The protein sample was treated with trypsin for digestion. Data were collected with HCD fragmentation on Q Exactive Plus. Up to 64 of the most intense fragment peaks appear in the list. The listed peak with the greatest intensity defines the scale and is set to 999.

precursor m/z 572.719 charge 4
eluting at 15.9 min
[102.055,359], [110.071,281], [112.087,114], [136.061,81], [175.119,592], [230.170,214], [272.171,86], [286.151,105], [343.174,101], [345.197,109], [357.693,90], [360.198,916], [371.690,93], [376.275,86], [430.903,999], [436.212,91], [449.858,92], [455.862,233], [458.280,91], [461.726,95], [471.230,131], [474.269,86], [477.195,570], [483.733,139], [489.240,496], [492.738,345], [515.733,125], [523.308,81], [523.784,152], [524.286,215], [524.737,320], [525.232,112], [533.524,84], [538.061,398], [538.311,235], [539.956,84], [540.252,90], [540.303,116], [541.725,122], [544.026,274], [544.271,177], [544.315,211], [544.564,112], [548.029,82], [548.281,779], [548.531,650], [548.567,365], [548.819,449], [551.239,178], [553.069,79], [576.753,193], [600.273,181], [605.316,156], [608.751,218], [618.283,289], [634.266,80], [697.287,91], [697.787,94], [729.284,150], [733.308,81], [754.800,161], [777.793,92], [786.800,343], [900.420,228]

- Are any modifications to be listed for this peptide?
  Yes. Modification entry: a TMT 6/10/11-plex tag on the N-terminus, oxidation on M3 and phosphorylation on S10.

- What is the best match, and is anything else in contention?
  (tmt)-DLM(ox)HEDDDDS(ph)GDEEGQR (99%)

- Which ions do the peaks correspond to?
  imm E at 102.055; imm H at 110.071; imm R-NH3 at 112.087; y1 at 175.119; whole tag at 230.170; y2-NH3 at 286.151; y3-NH3 at 343.174; b1 at 345.197; y3 at 360.198; b4++ at 371.690; b5++ at 436.212; b2 at 458.280; y4-H2O at 471.230; y4 at 489.240; b7++ at 551.239; y5-H2O at 600.273; b3 at 605.316; b8++ at 608.751; y5 at 618.283; b11-H3PO4++ at 729.284; y6 at 733.308; b12-H3PO4++ at 786.800

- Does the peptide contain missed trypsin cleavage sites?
  The peptide contains none.

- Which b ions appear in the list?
  b1, b2, b3, b4, b5, b7 and b8.

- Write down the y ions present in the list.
  y1, y3, y4, y5 and y6.

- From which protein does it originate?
  NSFL1 cofactor p47 (nsfl1c, Q5U3U1), residues 76 to 92.